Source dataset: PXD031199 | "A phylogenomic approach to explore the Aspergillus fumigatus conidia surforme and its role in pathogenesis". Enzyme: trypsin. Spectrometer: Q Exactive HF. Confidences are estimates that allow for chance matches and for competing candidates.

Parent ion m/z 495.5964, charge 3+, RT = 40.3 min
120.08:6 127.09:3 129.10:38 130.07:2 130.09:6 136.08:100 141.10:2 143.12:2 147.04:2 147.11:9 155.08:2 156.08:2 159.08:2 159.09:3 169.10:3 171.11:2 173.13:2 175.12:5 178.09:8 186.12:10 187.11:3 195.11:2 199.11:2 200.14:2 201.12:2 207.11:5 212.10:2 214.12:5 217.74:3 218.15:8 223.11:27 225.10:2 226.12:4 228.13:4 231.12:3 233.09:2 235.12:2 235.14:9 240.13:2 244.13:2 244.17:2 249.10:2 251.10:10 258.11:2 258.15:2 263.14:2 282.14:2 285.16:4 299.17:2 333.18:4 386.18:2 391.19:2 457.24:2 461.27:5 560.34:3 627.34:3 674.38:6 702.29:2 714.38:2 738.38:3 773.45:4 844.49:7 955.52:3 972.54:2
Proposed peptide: YSYVQAVNVKDAK
Assignment confidence: high, 99%
Alternative assignments: -
Modified residues: none
Molecular formula: C67H105N17O21
Precursor error: +0.2 ppm
Backbone bonds with an ion: 10 of 12
Precursor neutral mass: 1483.767 Da
Peptide ends: one end was not made by the enzyme
Order not shown by the fragments: Y1-S2, Y3-V4
Peak identities:
120.08 6 none
127.09 3 none
129.10 38 y1-H2O
130.07 2 none
130.09 6 y1-NH3
136.08 100 imm Y
141.10 2 none
143.12 2 AV-CO internal
147.04 2 none
147.11 9 y1
155.08 2 none
156.08 2 none
159.08 2 none
159.09 3 none
169.10 3 none
171.11 2 AV internal
173.13 2 none
175.12 5 none
178.09 8 none
186.12 10 VN-CO internal
187.11 3 none
195.11 2 none
199.11 2 none
200.14 2 y2-H2O
201.12 2 y2-NH3
207.11 5 none
212.10 2 none
214.12 5 VN internal
217.74 3 none
218.15 8 y2
223.11 27 a2
225.10 2 none
226.12 4 none
228.13 4 VQ internal
231.12 3 none
233.09 2 b2-H2O
235.12 2 none
235.14 9 YV-CO internal
240.13 2 none
244.13 2 KD internal
244.17 2 none
249.10 2 none
251.10 10 b2
258.11 2 none
258.15 2 none
263.14 2 YV internal
282.14 2 none
285.16 4 AVN internal
299.17 2 VQA internal
333.18 4 y3
386.18 2 none
391.19 2 YVQ internal
457.24 2 NVKD internal
461.27 5 y4
560.34 3 y5
627.34 3 none
674.38 6 y6
702.29 2 none
714.38 2 none
738.38 3 none
773.45 4 y7
844.49 7 y8
955.52 3 y9-NH3
972.54 2 y9